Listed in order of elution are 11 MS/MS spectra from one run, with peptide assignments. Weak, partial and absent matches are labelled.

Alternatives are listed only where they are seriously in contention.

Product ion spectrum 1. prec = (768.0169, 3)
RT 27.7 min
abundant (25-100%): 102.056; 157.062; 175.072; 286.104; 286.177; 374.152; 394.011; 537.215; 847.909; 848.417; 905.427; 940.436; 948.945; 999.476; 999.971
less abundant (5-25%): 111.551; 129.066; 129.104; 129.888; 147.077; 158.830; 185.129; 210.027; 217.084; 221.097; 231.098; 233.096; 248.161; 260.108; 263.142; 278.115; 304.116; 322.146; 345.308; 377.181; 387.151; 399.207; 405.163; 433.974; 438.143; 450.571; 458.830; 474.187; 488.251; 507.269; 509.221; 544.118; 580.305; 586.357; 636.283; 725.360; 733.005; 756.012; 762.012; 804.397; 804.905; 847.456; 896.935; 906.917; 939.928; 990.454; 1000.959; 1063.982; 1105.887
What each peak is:
| m/z | ion |
|---|---|
| 102.056 | imm. E |
| 129.104 | y(1)-H2O |
| 147.077 | a(2) |
| 157.062 | b(2)-H2O |
| 175.072 | b(2) |
| 217.084 | internal SE |
| 231.098 | internal ET |
| 248.161 | y(2) |
| 286.104 | b(3)-H2O |
| 304.116 | b(3) |
| 387.151 | b(4)-H2O |
| 405.163 | b(4) |
| 474.187 | b(5)-H2O |
| 586.357 | y(5) |
| 725.360 | y(13)++ |
| 762.012 | parent-NH3+++ |
| 804.397 | y(15)++ |
| 804.905 | y(15)++ iso1 |
| 847.456 | y(8) |
| 847.909 | y(16)++ |
| 848.417 | y(16)++ iso1 |
| 905.427 | y(17)++ |
| 939.928 | y(18)-H2O++ |
| 940.436 | y(18)-NH3++ |
| 948.945 | y(18)++ |
| 990.454 | y(19)-H2O++ |
| 999.476 | y(19)++ |
| 999.971 | y(19)++ iso1 |
| 1063.982 | y(20)++ |
Proposed peptide: SSETSDSASSTERESSSPIQTK selected as M+1
Certainty: very likely, 90%

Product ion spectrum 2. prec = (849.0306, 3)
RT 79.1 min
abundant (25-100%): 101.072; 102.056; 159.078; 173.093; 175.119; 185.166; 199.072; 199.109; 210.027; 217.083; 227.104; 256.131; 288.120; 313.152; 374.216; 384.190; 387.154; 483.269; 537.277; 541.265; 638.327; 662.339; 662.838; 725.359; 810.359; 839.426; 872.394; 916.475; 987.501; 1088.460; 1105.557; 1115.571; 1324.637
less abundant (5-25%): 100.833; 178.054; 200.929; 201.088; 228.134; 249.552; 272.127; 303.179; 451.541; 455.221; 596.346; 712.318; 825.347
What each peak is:
| m/z | ion |
|---|---|
| 101.072 | imm. Q |
| 102.056 | a(1) |
| 175.119 | y(1) |
| 199.072 | b(2)-H2O |
| 217.083 | b(2) |
| 272.127 | internal AAE |
| 288.120 | internal AES |
| 303.179 | y(2) |
| 374.216 | y(3) |
| 387.154 | internal AAED |
| 537.277 | y(4) |
| 541.265 | internal PTAAAE |
| 638.327 | y(5) |
| 712.318 | b(7) |
| 725.359 | y(6) |
| 872.394 | y(7) |
| 1088.460 | y(9) |
Proposed peptide: ESPEPTAAAEDAAESSEM(+15.99)STYAQR selected as M+1
Certainty: very likely, 90%

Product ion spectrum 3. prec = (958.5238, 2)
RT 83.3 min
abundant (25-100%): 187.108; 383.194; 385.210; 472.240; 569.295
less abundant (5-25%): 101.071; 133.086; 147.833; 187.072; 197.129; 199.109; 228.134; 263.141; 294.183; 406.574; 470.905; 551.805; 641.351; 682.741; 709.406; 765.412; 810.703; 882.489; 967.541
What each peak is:
| m/z | ion |
|---|---|
| 187.108 | y(2) |
| 197.129 | b(2) |
| 199.109 | internal TP |
| 294.183 | internal PVP |
| 383.194 | internal PSPT |
| 385.210 | y(4) |
| 472.240 | y(5) |
| 569.295 | y(6) |
| 765.412 | y(8) |
Proposed peptide: VPSVVTPTSSPVPVPSPTPA
Certainty: very likely, 90%

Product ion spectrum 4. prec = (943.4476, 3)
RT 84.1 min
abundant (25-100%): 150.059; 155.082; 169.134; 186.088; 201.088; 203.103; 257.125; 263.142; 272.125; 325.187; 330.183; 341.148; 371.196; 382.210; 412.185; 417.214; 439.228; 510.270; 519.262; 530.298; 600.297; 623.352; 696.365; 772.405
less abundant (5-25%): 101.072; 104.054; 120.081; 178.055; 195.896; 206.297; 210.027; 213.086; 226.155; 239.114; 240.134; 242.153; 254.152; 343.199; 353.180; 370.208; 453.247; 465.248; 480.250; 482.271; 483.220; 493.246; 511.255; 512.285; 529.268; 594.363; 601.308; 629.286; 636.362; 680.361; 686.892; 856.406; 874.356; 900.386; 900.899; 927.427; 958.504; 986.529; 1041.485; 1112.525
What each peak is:
| m/z | ion |
|---|---|
| 101.072 | imm. Q |
| 104.054 | imm. M |
| 150.059 | y(1) |
| 201.088 | b(2) |
| 242.153 | internal GAI |
| 254.152 | internal VGP |
| 257.125 | internal ANA |
| 263.142 | y(2) |
| 272.125 | b(3) |
| 325.187 | internal PVQ |
| 343.199 | a(4) |
| 353.180 | b(4)-H2O |
| 370.208 | internal QGAI |
| 371.196 | b(4) |
| 382.210 | internal GPVQ |
| 453.247 | internal PVQGA |
| 511.255 | b(6)-H2O |
| 519.262 | y(5) |
| 529.268 | b(6) |
| 600.297 | b(7) |
| 601.308 | y(6)-NH3 |
| 772.405 | y(8) |
| 856.406 | b(9) |
| 958.504 | y(10) |
| 1041.485 | b(11) |
| 1112.525 | b(12) |
Proposed peptide: AEAVSAAQQANAEMNNQAASVGPVQGAIM
Certainty: very likely, 90%

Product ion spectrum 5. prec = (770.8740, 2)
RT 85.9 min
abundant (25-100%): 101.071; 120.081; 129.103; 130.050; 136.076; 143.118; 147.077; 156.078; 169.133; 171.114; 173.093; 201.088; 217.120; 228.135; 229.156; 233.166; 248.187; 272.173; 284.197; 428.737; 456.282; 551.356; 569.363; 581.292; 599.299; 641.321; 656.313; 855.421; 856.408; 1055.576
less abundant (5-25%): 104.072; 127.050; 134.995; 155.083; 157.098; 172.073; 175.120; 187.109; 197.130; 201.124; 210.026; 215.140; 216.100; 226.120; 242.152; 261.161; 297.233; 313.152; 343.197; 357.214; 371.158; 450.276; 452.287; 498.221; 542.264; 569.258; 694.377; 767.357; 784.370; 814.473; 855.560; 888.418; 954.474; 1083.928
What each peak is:
| m/z | ion |
|---|---|
| 101.071 | imm. Q |
| 120.081 | imm. F |
| 156.078 | y(1) |
| 173.093 | a(2) |
| 201.088 | b(2) |
| 226.120 | internal GPA |
| 242.152 | internal AVA |
| 498.221 | b(5)-H2O |
| 542.264 | y(5) |
| 569.258 | b(6)-H2O |
| 599.299 | y(6) |
| 656.313 | y(7) |
| 767.357 | y(8)-NH3 |
| 784.370 | y(8) |
| 855.421 | y(9) |
| 954.474 | y(10) |
Proposed peptide: AELDSAVAQGGPAFAH
Certainty: near certain, 99%

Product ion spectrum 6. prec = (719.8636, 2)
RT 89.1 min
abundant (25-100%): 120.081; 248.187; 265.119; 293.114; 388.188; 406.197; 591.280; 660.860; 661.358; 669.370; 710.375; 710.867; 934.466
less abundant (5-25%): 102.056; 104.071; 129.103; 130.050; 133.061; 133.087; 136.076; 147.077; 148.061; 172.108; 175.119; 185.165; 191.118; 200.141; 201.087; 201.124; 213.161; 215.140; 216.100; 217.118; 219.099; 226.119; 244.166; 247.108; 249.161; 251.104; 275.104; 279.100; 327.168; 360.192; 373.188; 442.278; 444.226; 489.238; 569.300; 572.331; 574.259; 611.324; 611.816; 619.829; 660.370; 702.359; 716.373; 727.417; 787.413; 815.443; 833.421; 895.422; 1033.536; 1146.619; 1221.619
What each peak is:
| m/z | ion |
|---|---|
| 102.056 | a(1) |
| 120.081 | imm. F |
| 130.050 | y(1)-H2O |
| 136.076 | imm. Y |
| 148.061 | y(1) |
| 185.165 | internal LV-CO |
| 201.087 | y(2)-H2O |
| 201.124 | internal VT |
| 213.161 | internal LV |
| 216.100 | internal TN |
| 219.099 | y(2) |
| 226.119 | internal PQ |
| 265.119 | a(2) |
| 275.104 | b(2)-H2O |
| 293.114 | b(2) |
| 360.192 | y(6)++ |
| 373.188 | internal PQF |
| 388.188 | b(3)-H2O |
| 406.197 | b(3) |
| 444.226 | internal PQFA |
| 574.259 | y(5)-NH3 |
| 591.280 | y(5) |
| 710.867 | parent-H2O++ |
| 833.421 | y(7) |
| 934.466 | y(8) |
| 1033.536 | y(9) |
| 1146.619 | y(10) |
Proposed peptide: EYLVTNKPQFAE
Certainty: near certain, 99%

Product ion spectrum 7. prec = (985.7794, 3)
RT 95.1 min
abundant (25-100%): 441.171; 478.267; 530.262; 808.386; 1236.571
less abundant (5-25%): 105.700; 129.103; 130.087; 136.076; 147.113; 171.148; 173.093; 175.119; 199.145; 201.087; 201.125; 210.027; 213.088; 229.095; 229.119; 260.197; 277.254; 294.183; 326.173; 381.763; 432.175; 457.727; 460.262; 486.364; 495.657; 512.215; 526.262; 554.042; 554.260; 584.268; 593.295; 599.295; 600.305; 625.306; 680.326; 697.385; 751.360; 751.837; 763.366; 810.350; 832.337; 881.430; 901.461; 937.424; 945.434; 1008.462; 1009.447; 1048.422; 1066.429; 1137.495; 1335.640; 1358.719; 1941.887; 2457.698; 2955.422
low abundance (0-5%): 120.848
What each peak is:
| m/z | ion |
|---|---|
| 129.103 | y(1)-H2O |
| 130.087 | y(1)-NH3 |
| 136.076 | imm. Y |
| 147.113 | y(1) |
| 171.148 | internal VV-CO |
| 173.093 | internal EA-CO |
| 199.145 | internal VV |
| 201.087 | internal EA |
| 201.125 | internal ID-CO |
| 213.088 | internal PD |
| 229.095 | internal GGN |
| 229.119 | internal ID |
| 294.183 | y(2) |
| 432.175 | b(5) |
| 441.171 | internal PDGGN |
| 460.262 | y(4)-H2O |
| 478.267 | y(4) |
| 554.260 | internal PDGGNL |
| 584.268 | b(7)-H2O |
| 593.295 | y(5) |
| 680.326 | y(6) |
| 751.360 | y(7) |
| 808.386 | y(8) |
| 832.337 | b(9) |
| 937.424 | y(9) |
| 1008.462 | y(10) |
| 1048.422 | b(11)-H2O |
| 1066.429 | b(11) |
| 1137.495 | y(11) |
| 1236.571 | y(12) |
| 1335.640 | y(13) |
| 1941.887 | y(20)-H2O |
Proposed peptide: AGSTDGIDDYAPDGGNLVVEAEGASDPSFK selected as M+1
Certainty: near certain, 98%

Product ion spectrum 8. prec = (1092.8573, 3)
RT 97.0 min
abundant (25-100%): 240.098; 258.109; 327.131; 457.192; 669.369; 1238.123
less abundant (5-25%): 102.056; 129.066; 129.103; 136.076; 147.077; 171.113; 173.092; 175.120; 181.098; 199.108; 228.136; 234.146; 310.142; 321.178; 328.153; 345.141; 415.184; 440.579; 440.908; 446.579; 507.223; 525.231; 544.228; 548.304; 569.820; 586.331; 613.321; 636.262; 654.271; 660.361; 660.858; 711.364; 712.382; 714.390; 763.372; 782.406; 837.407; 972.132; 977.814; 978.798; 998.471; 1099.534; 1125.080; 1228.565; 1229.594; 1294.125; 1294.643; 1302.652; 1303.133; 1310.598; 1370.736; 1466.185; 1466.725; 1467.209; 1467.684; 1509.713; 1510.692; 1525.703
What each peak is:
| m/z | ion |
|---|---|
| 102.056 | a(1) |
| 129.103 | y(1)-H2O |
| 136.076 | imm. Y |
| 171.113 | internal PT-CO |
| 181.098 | internal PT-H2O |
| 199.108 | internal PT |
| 228.136 | internal NI |
| 234.146 | y(2) |
| 240.098 | b(2)-H2O |
| 258.109 | b(2) |
| 310.142 | internal PTE-H2O |
| 321.178 | y(3) |
| 327.131 | b(3)-H2O |
| 328.153 | internal PTE |
| 345.141 | b(3) |
| 415.184 | internal SPTE |
| 457.192 | internal PTEE |
| 525.231 | b(5)-H2O |
| 548.304 | y(5) |
| 654.271 | b(6)-H2O |
| 711.364 | y(6) |
| 763.372 | y(14)++ |
| 782.406 | y(7) |
| 977.814 | y(26)+++ |
| 998.471 | y(9) |
| 1099.534 | y(10) |
| 1125.080 | y(20)++ |
| 1228.565 | y(11) |
| 1229.594 | y(22)-NH3++ |
| 1238.123 | y(22)++ |
| 1294.125 | y(23)-NH3++ |
| 1302.652 | y(23)++ |
| 1310.598 | y(12)-NH3 |
| 1466.185 | y(26)++ |
| 1509.713 | y(27)++ |
Proposed peptide: EQSPTEEPEPLERDLPTVETSEAYNISSK selected as M+1
Certainty: near certain, 99%

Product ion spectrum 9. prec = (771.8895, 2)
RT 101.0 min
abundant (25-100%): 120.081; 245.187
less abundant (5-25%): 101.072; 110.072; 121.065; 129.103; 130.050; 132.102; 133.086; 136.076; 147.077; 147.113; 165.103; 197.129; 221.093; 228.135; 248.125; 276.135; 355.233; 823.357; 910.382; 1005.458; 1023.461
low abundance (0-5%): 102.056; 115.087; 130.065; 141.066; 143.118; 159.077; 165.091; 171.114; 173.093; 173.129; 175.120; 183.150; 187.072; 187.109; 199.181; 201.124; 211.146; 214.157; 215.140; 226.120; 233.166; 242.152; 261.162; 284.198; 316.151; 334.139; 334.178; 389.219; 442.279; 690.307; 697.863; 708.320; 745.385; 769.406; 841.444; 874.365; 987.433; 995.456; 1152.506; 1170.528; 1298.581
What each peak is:
| m/z | ion |
|---|---|
| 101.072 | imm. Q |
| 102.056 | imm. E |
| 120.081 | imm. F |
| 132.102 | y(1) |
| 136.076 | imm. Y |
| 141.066 | internal TG-H2O |
| 143.118 | internal GL-CO |
| 159.077 | internal TG |
| 171.114 | internal GL |
| 173.129 | internal LS-CO |
| 187.072 | internal GE |
| 201.124 | internal LS |
| 214.157 | internal QL-CO |
| 221.093 | b(2) |
| 233.166 | internal LF-CO |
| 242.152 | internal QL |
| 245.187 | y(2) |
| 261.162 | internal LF |
| 276.135 | internal FQ |
| 316.151 | internal SDL |
| 334.178 | b(3) |
| 355.233 | y(3)-H2O |
| 389.219 | internal LFQ |
| 690.307 | b(7)-H2O |
| 708.320 | b(7) |
| 910.382 | b(9) |
| 1005.458 | b(10)-H2O |
| 1023.461 | b(10) |
| 1152.506 | b(11)-H2O |
| 1170.528 | b(11) |
| 1298.581 | b(12) |
Proposed peptide: YGLSTGESDLFQLL
Certainty: near certain, 99%

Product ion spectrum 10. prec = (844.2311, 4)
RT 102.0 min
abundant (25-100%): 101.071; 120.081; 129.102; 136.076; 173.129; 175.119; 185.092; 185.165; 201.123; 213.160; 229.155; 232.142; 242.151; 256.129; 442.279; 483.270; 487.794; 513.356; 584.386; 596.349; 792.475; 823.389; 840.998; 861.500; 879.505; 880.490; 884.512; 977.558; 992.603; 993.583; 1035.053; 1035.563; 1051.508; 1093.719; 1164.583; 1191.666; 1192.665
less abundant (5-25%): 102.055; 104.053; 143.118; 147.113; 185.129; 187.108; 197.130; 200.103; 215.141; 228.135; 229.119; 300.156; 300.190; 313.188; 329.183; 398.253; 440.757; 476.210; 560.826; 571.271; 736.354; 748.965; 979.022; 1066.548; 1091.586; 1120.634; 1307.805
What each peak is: no ion series assigned
Proposed peptide: none found

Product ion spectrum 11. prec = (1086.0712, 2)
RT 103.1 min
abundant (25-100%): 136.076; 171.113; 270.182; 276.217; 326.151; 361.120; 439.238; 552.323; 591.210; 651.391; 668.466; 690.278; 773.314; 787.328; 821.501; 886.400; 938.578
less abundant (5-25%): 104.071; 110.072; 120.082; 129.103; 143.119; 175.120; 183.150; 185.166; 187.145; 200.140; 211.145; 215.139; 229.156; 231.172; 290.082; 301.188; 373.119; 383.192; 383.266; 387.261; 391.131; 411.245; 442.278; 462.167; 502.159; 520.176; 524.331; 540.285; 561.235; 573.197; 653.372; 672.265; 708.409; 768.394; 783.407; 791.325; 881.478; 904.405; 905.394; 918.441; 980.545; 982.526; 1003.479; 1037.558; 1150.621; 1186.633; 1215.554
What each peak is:
| m/z | ion |
|---|---|
| 231.172 | y(2) |
| 270.182 | y(3)-H2O |
| 326.151 | internal PPM |
| 361.120 | internal C(+57.02)EA |
| 373.119 | b(3)-H2O |
| 383.266 | internal IIVG |
| 387.261 | y(4) |
| 391.131 | b(3) |
| 439.238 | internal PPMI |
| 462.167 | internal TC(+57.02)EA |
| 502.159 | b(4)-H2O |
| 520.176 | b(4) |
| 552.323 | internal PPMII |
| 573.197 | b(5)-H2O |
| 591.210 | b(5) |
| 651.391 | internal PPMIIV |
| 672.265 | b(6)-H2O |
| 690.278 | b(6) |
| 773.314 | b(7)-H2O |
| 791.325 | b(7) |
| 886.400 | b(8)-H2O |
| 904.405 | b(8) |
| 938.578 | y(9) |
| 1003.479 | b(9) |
| 1215.554 | b(11)-H2O |
Proposed peptide: ETC(+57.02)EAVTIVETPPMIIVGLV
Certainty: near certain, 99%

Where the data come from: The sample under study is from Marchantia polymorpha. Streptavidin or Myc-Trap pulldown, on-bead trypsin digestion, stage-tip desalting; nanoLC C18 (EASY-nLC) coupled to Q Exactive (Plus), DDA Top10/Top15 HCD. Digestion was done with trypsin. Fragmentation: HCD; instrument: Q Exactive.